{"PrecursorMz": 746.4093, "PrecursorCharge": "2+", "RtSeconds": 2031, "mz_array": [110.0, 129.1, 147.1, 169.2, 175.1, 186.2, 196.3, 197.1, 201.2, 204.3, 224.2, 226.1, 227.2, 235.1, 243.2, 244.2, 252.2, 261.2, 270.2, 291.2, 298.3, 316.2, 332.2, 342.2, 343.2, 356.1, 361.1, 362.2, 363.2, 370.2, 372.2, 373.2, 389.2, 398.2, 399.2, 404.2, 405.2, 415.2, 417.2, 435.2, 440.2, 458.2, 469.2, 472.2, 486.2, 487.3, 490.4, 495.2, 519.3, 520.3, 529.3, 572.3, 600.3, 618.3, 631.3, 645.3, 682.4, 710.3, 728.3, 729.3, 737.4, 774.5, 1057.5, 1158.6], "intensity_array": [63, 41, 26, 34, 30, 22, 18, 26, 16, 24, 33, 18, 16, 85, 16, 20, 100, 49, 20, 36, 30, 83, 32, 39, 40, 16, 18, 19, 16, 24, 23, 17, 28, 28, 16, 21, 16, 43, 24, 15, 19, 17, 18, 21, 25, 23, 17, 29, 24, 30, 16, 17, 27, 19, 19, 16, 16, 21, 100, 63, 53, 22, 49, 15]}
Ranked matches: {"HPVTPWGVQTK(cam)GK": "about even, 50%", "HPVTPWGVQTKGK(cam)": "less likely, 15%", "another sequence or form": "less likely, 35%"}
These differ only in where the modification sits.
Observed mass: 1490.804 Da
Fragment annotation, assuming the first: 129.1 is y1-H2O, 147.1 is y1, 186.2 is y2-H2O, 204.3 is y2, 235.1 is b2, 316.2 is b3-H2O, 372.2 is y3-NH3, 389.2 is y3, 417.2 is b4-H2O, 435.2 is b4, 490.4 is y4, 529.3 is y9^2, 600.3 is y5-H2O, 618.3 is y5, 737.4 is p-H2O^2, 774.5 is y7, 1057.5 is y9, 1158.6 is y10

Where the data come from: Sample source (organism): Salmonella phage SPN3US. Recorded for this sample: material: cells; medium: M9CA medium with glucose. The proteins were cleaved with trypsin. Spectrometer: Orbitrap Fusion Lumos. Expect fragment mass errors of up to 0.5 m/z.